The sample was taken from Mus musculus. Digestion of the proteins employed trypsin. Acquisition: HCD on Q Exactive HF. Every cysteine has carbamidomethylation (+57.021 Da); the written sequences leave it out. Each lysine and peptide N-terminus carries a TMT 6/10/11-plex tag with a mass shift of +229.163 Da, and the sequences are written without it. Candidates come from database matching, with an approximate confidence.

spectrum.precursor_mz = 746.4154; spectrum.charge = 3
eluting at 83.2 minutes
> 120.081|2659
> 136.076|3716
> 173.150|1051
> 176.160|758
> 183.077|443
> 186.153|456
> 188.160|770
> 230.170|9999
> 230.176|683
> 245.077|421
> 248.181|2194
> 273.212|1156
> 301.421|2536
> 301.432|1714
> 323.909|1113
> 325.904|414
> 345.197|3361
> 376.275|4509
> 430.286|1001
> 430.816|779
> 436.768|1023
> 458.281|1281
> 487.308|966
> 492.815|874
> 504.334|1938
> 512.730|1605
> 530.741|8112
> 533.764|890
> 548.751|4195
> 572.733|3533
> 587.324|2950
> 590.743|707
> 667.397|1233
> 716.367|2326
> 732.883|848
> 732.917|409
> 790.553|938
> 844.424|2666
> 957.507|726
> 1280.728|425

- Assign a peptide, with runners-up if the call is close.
  DLEEQIETEMGKK, 99%

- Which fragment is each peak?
  tag ion (230.17), b1 (345.20), y1 (376.28), a2 (430.29), b2 (458.28), b3 (587.32), b4 (716.37), y3 (790.55), b5 (844.42), b6 (957.51), y7 (1280.73)

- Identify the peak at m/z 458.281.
  m/z 458.281, ion b2, the first 2 residues (DL), charge 1+.